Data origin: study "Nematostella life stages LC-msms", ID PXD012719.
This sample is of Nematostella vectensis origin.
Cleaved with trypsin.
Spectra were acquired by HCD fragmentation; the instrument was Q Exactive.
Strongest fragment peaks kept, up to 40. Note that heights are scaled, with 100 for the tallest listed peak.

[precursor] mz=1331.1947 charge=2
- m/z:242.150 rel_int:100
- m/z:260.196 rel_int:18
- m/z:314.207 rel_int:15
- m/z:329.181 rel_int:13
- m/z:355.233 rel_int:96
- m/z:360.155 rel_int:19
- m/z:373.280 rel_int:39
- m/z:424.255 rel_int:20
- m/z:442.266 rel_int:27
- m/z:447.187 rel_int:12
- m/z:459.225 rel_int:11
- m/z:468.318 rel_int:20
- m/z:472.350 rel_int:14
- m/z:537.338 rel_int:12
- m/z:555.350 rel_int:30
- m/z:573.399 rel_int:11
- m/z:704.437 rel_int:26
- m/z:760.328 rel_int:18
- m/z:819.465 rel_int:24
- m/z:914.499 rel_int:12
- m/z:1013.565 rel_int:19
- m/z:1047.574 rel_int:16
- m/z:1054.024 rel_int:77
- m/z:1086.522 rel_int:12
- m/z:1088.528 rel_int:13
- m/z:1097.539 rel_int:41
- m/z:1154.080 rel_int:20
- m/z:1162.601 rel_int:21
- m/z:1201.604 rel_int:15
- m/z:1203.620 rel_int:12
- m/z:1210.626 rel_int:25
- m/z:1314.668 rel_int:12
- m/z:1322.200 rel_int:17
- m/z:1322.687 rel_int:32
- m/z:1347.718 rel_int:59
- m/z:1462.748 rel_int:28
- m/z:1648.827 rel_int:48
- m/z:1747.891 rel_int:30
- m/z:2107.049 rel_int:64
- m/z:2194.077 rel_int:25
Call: LQLLSPFDVWDGKDLDDMTVLIK (0.99)
Elemental formula: C122H193N27O37S
Calculated mass: 2660.3771 Da
Share of listed intensity explained: 96%
Cleavages seen: 16 of 22
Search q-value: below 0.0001
Protein: aconitate hydratase (NEMVEDRAFT_v1g179073, A7RKR4)
Residues: 468-490
Measured neutral mass: 2660.375 Da
Stretches of unproven order: L1-Q2, P6-D8, G12-K13, L15-D16, I22-K23
Labelled peaks: 242.15 = b2; 355.23 = b3; 1054.02 = y18²⁺; 2107.05 = y18; 1347.72 = y12; 1648.83 = y14; 1097.54 = y19²⁺; 373.28 = y3; 1322.69 = precursor-NH3²⁺; 555.35 = b5; 1747.89 = y15; 1462.75 = y13; 442.27 = internal QLLS; 704.44 = y6; 2194.08 = y19; 1210.63 = y21²⁺; 819.47 = y7; 1162.60 = y10; 1154.08 = y20²⁺; 468.32 = b4; 1013.57 = b9; 360.16 = internal PFD; 260.20 = y2; 760.33 = internal PFDVWD; 1322.20 = precursor-H2O²⁺; 1047.57 = y9; 314.21 = internal LLS; 1201.60 = b21²⁺; 472.35 = y4; 1088.53 = y19-H2O²⁺; 1314.67 = b11; 537.34 = b5-H2O; 447.19 = internal SPFD; 1086.52 = b19-H2O²⁺; 914.50 = b8; 573.40 = y5; 459.23 = internal PFDV